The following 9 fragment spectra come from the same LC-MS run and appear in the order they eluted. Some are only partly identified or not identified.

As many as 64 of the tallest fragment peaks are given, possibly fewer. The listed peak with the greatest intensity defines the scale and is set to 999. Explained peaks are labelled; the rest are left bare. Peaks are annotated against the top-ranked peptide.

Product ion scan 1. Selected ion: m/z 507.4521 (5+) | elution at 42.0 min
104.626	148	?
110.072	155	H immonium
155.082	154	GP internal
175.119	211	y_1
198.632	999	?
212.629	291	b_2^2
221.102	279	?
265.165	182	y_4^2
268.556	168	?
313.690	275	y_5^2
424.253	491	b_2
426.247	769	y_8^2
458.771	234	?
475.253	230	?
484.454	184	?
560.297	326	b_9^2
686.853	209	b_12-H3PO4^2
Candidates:
1) [TMT6plex]-GHAGGQRPEPSS[Phospho]PDGPAPPTRR (75%)
2) [TMT6plex]-GHAGGQRPEPS[Phospho]SPDGPAPPTRR (15%)
These differ only in where the modification sits.

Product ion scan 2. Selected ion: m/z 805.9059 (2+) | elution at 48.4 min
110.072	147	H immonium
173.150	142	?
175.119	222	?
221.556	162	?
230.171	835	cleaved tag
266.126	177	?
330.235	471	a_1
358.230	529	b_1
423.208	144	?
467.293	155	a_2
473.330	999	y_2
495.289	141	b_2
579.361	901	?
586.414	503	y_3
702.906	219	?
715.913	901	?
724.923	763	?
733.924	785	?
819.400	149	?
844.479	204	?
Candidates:
1) [TMT6plex]-QHTS[Phospho]M[Oxidation]DLPK[TMT6plex] (50%)
2) [TMT6plex]-QHT[Phospho]SM[Oxidation]DLPK[TMT6plex] (45%)
These differ only in where the modification sits.

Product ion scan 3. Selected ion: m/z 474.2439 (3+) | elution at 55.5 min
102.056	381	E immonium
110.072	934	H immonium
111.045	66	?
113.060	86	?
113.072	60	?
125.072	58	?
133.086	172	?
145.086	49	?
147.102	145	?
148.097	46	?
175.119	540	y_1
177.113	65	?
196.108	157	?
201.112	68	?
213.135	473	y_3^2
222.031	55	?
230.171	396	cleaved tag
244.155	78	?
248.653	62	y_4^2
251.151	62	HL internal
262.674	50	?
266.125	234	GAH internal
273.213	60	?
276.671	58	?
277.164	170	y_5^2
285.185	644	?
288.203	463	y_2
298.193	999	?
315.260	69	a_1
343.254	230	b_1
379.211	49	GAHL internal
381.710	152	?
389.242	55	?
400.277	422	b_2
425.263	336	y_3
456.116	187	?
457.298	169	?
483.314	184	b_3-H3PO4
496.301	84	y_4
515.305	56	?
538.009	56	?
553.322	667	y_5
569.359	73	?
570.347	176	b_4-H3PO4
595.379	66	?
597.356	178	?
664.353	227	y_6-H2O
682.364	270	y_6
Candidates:
1) [TMT6plex]-LGT[Phospho]SAEGAHLR (65%)
2) [TMT6plex]-LGTS[Phospho]AEGAHLR (30%)
These differ only in where the modification sits.

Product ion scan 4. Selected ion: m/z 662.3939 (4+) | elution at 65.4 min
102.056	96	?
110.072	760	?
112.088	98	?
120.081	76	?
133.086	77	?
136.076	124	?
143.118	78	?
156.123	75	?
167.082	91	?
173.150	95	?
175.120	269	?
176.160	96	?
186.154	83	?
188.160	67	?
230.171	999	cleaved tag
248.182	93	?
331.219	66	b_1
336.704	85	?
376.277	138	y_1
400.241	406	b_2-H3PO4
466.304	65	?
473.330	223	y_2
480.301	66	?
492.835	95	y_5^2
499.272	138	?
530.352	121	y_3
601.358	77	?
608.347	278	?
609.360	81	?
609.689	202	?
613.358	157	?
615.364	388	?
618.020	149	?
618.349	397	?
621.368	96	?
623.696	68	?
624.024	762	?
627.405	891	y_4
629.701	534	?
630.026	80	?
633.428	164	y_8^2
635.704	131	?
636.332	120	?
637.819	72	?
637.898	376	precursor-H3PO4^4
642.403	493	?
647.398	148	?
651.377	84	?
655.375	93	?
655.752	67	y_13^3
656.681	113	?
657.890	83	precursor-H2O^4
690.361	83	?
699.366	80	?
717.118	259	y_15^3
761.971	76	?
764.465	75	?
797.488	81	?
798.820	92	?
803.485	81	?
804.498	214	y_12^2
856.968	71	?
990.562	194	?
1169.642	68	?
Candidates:
1) [TMT6plex]-TS[Phospho]PSK[TMT6plex]PSSAPALK[TMT6plex]PGPK[TMT6plex] (90%)

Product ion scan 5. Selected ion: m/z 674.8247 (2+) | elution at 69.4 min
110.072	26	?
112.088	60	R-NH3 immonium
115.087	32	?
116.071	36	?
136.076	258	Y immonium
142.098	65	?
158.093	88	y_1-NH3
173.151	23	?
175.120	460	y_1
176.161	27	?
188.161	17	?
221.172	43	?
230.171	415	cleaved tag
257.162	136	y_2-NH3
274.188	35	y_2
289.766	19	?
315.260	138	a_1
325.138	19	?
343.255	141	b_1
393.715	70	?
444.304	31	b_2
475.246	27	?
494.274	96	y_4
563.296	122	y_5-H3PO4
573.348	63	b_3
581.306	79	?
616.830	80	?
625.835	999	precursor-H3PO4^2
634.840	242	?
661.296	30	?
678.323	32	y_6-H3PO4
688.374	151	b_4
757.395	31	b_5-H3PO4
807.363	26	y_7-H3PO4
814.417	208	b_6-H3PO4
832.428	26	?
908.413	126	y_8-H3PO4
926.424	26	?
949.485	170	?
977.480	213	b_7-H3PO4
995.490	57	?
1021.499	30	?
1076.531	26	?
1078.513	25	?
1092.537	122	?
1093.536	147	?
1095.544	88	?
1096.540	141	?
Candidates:
1) [TMT6plex]-LTEDS[Phospho]GYVR (99%)

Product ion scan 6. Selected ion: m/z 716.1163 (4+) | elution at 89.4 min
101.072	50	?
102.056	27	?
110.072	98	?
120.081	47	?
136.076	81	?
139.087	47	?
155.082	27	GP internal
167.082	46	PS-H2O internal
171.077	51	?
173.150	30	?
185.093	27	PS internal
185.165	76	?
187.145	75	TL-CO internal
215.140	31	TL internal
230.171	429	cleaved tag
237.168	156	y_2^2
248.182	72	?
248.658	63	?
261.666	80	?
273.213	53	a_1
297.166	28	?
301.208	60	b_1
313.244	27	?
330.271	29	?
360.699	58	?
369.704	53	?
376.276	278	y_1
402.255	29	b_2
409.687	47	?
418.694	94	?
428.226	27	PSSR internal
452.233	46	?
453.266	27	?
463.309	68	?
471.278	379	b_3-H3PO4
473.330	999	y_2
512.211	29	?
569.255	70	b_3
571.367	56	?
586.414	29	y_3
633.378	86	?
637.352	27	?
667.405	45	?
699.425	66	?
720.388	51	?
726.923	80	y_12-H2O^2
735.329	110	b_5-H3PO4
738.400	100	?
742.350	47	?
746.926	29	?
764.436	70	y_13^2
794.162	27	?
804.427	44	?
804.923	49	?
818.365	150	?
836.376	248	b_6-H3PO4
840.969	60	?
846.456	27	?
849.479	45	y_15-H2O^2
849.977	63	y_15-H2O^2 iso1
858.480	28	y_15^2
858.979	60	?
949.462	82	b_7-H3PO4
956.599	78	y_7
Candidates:
1) [TMT6plex]-ATS[Phospho]PS[Phospho]TLVSTGPSSRSPATTLPK[TMT6plex] (75%)
2) [TMT6plex]-ATS[Phospho]PST[Phospho]LVSTGPSSRSPATTLPK[TMT6plex] (15%)
These differ only in where the modification sits.

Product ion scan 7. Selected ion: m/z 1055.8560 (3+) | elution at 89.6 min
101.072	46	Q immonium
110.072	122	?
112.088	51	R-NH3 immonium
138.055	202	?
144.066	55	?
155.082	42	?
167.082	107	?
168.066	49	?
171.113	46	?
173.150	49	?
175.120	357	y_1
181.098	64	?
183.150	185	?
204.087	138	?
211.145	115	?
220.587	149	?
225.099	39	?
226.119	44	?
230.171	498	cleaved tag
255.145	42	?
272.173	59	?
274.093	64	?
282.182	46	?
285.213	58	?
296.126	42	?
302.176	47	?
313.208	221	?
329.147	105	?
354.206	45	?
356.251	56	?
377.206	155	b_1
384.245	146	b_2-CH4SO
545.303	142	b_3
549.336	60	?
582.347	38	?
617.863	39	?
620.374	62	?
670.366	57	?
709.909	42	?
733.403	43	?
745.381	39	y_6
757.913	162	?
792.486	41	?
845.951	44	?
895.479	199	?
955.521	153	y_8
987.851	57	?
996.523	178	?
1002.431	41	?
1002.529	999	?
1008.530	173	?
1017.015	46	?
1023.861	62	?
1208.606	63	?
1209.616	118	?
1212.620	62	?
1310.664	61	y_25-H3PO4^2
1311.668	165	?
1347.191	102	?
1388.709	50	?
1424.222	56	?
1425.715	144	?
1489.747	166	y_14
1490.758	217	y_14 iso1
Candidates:
1) [TMT6plex]-M[Oxidation]APT[Phospho]PIPTRSPSDSSTASTPIAEQIER (65%)
2) [TMT6plex]-M[Oxidation]APTPIPTRS[Phospho]PSDSSTASTPIAEQIER (15%)
These differ only in where the modification sits.

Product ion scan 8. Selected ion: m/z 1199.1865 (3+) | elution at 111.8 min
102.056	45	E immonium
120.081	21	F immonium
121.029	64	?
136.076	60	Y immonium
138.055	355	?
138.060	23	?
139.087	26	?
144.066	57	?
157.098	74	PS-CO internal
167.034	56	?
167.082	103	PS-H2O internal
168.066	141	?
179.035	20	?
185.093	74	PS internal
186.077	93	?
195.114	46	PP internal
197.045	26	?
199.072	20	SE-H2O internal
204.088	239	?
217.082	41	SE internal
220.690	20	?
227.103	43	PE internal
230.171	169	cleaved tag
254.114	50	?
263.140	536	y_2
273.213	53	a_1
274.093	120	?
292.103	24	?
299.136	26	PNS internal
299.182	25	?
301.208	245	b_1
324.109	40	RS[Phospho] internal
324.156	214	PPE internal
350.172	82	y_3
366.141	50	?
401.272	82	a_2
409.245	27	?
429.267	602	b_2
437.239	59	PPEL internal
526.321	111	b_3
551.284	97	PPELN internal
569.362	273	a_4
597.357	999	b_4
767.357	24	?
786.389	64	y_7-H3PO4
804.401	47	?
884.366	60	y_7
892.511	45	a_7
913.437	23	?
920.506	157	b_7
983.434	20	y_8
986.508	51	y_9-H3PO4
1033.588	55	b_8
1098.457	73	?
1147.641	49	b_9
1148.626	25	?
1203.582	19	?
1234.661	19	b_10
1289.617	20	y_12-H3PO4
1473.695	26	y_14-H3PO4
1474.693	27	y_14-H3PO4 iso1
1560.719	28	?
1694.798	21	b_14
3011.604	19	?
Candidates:
1) [TMT6plex]-AQPAPPELNSESEDYS[Phospho]PSSSETVRS[Phospho]PNSPF (55%)
2) [TMT6plex]-AQPAPPELNSESEDY[Phospho]SPSSSETVRS[Phospho]PNSPF (20%)
3) [TMT6plex]-AQPAPPELNSES[Phospho]EDYSPSSSETVRS[Phospho]PNSPF (10%)
These differ only in where the modification sits.

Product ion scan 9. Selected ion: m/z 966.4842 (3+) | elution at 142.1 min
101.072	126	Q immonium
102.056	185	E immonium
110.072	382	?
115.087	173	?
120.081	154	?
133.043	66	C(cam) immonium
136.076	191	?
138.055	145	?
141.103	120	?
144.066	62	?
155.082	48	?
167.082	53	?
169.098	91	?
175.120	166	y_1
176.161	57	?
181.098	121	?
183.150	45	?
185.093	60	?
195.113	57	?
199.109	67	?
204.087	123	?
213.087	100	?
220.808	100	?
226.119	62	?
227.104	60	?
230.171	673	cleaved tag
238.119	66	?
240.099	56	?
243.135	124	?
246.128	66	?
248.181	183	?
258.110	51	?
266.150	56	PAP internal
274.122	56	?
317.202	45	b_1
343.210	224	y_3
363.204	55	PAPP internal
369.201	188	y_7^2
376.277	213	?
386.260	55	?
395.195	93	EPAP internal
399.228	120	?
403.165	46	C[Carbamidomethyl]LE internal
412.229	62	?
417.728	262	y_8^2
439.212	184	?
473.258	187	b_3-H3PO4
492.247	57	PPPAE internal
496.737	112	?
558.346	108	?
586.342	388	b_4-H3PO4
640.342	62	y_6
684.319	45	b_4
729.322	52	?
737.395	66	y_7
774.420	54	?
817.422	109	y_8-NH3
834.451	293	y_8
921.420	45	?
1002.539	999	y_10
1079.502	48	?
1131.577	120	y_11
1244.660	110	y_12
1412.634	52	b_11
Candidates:
1) [TMT6plex]-SSS[Phospho]LPGTAC[Carbamidomethyl]LEQLLEPAPPPAEPAR (60%)
2) [TMT6plex]-SS[Phospho]SLPGTAC[Carbamidomethyl]LEQLLEPAPPPAEPAR (40%)
These differ only in where the modification sits.

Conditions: The sample derives from Mus musculus. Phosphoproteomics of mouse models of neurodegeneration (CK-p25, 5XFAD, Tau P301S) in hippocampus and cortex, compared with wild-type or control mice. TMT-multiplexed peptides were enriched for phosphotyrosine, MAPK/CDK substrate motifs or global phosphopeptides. Recorded for this sample: method: TMT labelled, phosphopeptide enrichment, LC-MS/MS. The enzyme used for digestion was trypsin. Dissociation method: HCD.